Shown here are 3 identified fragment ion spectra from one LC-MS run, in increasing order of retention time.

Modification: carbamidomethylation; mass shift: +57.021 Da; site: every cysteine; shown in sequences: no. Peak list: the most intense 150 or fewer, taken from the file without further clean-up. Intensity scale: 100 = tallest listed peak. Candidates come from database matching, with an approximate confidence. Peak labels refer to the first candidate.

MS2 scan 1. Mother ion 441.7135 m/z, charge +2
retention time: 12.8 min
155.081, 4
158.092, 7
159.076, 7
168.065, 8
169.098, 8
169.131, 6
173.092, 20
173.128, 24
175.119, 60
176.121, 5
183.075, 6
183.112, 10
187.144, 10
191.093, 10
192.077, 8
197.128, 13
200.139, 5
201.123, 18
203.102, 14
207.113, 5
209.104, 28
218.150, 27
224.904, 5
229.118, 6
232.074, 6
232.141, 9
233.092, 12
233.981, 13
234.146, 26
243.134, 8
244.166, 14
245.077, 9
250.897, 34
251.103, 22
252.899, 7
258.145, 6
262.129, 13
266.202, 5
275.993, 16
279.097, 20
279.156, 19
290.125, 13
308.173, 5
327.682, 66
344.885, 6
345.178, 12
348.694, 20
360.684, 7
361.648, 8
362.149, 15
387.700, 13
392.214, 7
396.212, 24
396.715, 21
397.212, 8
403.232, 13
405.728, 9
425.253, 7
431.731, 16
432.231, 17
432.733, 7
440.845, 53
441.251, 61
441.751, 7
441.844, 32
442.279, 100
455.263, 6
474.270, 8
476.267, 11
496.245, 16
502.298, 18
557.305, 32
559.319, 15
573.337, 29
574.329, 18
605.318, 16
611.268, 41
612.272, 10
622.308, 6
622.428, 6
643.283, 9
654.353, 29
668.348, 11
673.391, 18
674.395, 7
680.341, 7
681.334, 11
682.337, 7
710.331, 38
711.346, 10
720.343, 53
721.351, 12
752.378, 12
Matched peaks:
155.081  b2-H2O
173.092  b2
200.139  y2-H2O
201.123  y2-NH3
218.150  y2
244.166  a3
496.245  y4
611.268  y5
612.272  y5 iso1
710.331  y6
Match: ATVDYDAK
Match confidence: very likely, 90%
Other candidates: none in contention

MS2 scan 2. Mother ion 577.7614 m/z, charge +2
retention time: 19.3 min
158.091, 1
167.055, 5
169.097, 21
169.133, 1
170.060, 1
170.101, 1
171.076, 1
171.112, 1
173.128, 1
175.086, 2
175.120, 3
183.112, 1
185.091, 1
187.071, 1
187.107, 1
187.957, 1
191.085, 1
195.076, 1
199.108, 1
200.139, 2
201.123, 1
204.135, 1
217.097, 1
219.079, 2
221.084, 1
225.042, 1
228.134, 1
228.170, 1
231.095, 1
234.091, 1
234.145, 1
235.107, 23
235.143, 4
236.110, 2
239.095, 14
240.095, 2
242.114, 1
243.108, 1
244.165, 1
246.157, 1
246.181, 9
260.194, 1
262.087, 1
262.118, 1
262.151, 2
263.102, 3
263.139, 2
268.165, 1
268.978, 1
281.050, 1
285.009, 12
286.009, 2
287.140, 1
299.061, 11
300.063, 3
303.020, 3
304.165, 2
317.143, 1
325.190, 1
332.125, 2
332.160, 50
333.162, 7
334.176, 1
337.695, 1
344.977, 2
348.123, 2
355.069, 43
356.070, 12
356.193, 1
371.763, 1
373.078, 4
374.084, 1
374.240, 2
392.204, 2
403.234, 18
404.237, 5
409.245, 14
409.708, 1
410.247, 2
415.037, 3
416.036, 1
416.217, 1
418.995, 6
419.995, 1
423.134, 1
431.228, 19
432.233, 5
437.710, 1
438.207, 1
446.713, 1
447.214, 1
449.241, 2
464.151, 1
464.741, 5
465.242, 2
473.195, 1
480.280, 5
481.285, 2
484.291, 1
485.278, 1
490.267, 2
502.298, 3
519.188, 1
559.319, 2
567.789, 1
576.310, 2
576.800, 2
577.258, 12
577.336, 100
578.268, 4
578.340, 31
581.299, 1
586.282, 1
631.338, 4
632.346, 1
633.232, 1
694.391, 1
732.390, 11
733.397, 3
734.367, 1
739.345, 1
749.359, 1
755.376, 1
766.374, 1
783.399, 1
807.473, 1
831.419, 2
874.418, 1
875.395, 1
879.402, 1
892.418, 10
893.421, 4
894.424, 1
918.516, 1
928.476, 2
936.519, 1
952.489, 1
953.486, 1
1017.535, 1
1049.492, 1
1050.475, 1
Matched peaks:
235.107  a2
236.110  a2 iso1
260.194  y2
263.102  b2
374.240  y3
423.134  b3
437.710  y7-H2O++
438.207  y7-H2O++ iso1
446.713  y7++
447.214  y7++ iso1
484.291  y4-H2O
485.278  y4-NH3
502.298  y4
631.338  y5
632.346  y5 iso1
732.390  y6
733.397  y6 iso1
874.418  y7-H2O
875.395  y7-NH3
892.418  y7
893.421  y7 iso1
894.424  y7 iso2
Match: DFCTEQNIK
Match confidence: near certain, 99%
Other candidates: none in contention

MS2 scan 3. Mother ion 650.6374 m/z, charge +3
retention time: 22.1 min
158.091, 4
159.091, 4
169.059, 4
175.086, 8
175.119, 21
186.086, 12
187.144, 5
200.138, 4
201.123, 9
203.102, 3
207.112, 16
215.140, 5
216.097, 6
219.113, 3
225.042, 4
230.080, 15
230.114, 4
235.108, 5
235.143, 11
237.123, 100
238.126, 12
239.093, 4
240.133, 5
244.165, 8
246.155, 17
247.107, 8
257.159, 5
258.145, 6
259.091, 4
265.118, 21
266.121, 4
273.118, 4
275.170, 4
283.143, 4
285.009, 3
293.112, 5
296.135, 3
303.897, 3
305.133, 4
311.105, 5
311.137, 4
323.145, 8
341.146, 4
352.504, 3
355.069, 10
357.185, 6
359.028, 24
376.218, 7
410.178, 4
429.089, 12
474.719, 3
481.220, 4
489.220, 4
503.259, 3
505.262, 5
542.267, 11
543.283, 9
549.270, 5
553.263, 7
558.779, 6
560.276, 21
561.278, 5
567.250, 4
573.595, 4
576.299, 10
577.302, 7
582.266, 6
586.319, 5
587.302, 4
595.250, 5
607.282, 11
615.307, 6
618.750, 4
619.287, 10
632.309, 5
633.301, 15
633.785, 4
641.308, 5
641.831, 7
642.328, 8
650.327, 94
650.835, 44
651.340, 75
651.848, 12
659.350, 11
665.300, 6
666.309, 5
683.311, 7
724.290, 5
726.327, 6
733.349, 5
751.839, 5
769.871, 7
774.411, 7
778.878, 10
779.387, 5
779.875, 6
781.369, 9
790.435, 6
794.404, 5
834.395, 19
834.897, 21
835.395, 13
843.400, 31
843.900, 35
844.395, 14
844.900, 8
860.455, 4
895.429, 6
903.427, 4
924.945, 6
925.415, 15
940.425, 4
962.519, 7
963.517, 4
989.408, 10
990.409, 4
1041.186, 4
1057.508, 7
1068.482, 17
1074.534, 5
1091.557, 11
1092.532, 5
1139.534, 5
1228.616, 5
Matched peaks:
237.123  a2
238.126  a2 iso1
247.107  b2-H2O
257.159  y2-H2O
258.145  y2-NH3
265.118  b2
266.121  b2 iso1
275.170  y2
376.218  y3
505.262  y4
576.299  y5
577.302  y5 iso1
769.871  y14-H2O++
778.878  y14++
779.387  y14++ iso1
790.435  y7
834.395  y15-H2O++
834.897  y15-H2O++ iso1
835.395  y15-H2O++ iso2
843.400  y15++
843.900  y15++ iso1
844.395  y15++ iso2
844.900  y15++ iso3
924.945  y16++
962.519  y9
963.517  y9 iso1
1074.534  y10-NH3
1091.557  y10
1228.616  y11
Match: TYEEQAHETATLAETQK
Match confidence: very likely, 90%
Other candidates: none in contention

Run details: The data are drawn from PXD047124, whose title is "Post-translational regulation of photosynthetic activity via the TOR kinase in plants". In terms of species, the sample is from Nicotiana benthamiana. Sample details: material: leaf; treatment: biotin labelling; time: 30 min; extract: streptavidin enrichment of biotinylated proteins. Digestion: trypsin. Tandem mass spectra were obtained on Q Exactive by means of HCD fragmentation.